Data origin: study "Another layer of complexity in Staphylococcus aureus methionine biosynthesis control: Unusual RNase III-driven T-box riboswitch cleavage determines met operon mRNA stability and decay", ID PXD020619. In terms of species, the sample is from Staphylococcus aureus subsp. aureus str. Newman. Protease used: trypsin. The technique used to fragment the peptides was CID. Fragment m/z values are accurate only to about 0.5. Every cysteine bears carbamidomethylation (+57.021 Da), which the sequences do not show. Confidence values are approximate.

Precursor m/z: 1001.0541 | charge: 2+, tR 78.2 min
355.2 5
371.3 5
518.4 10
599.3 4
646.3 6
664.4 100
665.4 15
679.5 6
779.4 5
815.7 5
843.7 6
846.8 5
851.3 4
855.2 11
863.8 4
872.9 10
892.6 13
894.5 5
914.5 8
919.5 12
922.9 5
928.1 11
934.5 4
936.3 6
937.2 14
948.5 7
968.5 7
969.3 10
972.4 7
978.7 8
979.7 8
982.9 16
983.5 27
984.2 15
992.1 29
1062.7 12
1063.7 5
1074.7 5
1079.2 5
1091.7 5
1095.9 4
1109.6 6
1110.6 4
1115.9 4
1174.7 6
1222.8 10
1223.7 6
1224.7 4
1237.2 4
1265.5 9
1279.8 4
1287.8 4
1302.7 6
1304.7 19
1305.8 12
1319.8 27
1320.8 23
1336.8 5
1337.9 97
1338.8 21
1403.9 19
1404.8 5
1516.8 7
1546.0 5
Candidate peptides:
1. EKLNIVNQGLLDPEKYK - 0.99
Calculated mass: 2000.0942 Da
Intensity explained: 60%
Bonds covered: 9 of 16
Organism: Staphylococcus aureus
Peak identities: 664.4 y5; 779.4 y6; 892.6 y7; 1062.7 y9; 1304.7 y11; 1403.9 y12; 1516.8 y13; 872.9 y15^2; 371.3 b3; 1109.6 b10; 1222.8 b11; 1337.9 b12; 1287.8 y11-NH3; 679.5 b6-H2O; 978.7 b9-H2O; 1091.7 b10-H2O; 1319.8 b12-H2O; 1546.0 b14-H2O; 992.1 precursor-H2O^2; 665.4 y5+i; 1063.7 y9+i; 1110.6 b10+i; 1223.7 b11+i; 1305.8 y11+i; 1338.8 b12+i; 1404.8 y12+i